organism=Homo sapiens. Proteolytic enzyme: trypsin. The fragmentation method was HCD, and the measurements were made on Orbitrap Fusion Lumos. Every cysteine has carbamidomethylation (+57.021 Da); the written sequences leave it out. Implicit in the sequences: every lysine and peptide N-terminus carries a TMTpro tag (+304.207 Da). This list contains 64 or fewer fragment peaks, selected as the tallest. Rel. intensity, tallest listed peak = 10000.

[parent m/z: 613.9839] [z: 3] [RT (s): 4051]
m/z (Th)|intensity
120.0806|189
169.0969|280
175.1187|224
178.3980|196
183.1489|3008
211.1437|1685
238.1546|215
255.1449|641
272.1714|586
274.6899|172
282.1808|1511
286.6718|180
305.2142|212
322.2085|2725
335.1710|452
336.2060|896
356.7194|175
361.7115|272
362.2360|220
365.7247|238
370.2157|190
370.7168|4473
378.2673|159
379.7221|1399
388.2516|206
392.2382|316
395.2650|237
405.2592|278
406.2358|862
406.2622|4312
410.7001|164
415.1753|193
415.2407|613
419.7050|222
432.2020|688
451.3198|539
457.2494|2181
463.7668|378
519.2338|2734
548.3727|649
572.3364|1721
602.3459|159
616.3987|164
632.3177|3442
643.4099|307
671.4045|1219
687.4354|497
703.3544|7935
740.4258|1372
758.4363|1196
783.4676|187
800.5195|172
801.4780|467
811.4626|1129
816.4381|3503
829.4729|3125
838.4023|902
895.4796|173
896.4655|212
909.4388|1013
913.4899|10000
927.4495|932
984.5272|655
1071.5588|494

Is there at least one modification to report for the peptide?
Yes, it bears phosphorylation on S3.

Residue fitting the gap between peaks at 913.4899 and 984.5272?
A residue mass of 71.0371, that of alanine (A), matches the observed gap of 71.0373.

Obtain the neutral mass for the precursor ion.
The expression (m/z − 1.00728) × 3 evaluates to 1838.930 Da.

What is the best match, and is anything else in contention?
TPS[+79.9663]VSAPLALSCPR [secure]

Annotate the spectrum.
int(AP): 169.10
y1: 175.12
int(PL-CO): 183.15
int(PL): 211.14
y2-NH3: 255.14
y2: 272.17
int(APL): 282.18
tag ion: 305.21
a1: 378.27
int(PLAL): 395.27
b1: 406.26
y3-NH3: 415.18
y3: 432.20
y8++: 457.25
y4: 519.23
b3-H3PO4: 572.34
y5: 632.32
b4-H3PO4: 671.40
y6: 703.35
b5-H3PO4: 758.44
y7: 816.44
b6-H3PO4: 829.47
b5-H2O: 838.40
y8-H2O: 895.48
y8-NH3: 896.47
b6-H2O: 909.44
y8: 913.49
b6: 927.45
y9: 984.53
y10: 1071.56

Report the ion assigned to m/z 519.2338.
The identity of the m/z 519.2338 peak is y4: the last 4 residues (SCPR), charge 1+.

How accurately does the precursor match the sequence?
The theoretical m/z is 613.9835, which gives an error of +0.7 ppm.

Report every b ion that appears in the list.
b1 and b6.

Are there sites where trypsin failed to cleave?
The peptide contains none.